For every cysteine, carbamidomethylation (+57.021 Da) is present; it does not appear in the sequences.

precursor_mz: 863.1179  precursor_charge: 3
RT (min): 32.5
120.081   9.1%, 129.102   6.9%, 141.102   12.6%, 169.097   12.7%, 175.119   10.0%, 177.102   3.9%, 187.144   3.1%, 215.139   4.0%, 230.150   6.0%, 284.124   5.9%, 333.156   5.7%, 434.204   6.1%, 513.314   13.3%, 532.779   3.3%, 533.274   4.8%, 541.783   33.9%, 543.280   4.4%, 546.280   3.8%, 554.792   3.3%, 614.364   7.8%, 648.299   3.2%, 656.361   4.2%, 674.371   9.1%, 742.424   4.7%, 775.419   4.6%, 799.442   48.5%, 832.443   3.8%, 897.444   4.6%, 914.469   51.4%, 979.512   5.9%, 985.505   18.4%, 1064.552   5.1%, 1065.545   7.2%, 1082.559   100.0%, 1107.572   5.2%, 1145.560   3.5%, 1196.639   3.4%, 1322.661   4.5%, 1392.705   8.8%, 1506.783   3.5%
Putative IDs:
  TKTETITGFQVDAIPAN[+0.9840]GQTPIQR (prob. 99%)
Chemical formula: C112H183N31O39
Calculated mass: 2586.3289 Da
Explained intensity: 91%
Bond coverage: 16 of 23
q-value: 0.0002
Precursor neutral mass: 2586.332 Da
Identified fragments:
175.119  y1
513.314  y4
614.364  y5
742.424  y6
799.442  y7
914.469  y8
985.505  y9
1082.559  y10
541.783  y10^2
1064.552  y20^2
230.150  b2
674.371  b6
775.419  b7
832.443  b8
979.512  b9
1107.572  b10
1392.705  b13
897.444  y8-17
532.779  y10-18^2
533.274  y10-17^2
543.280  b5-18
656.361  b6-18
141.102  PA-28 internal
169.097  PA internal
187.144  TI-28 internal
215.139  TI internal
284.124  PAN[+0.9840] internal
333.156  GFQ internal
434.204  TGFQ internal
120.081  imm(F)

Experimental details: Peptides were produced with trypsin as the protease. The instrument was Q Exactive.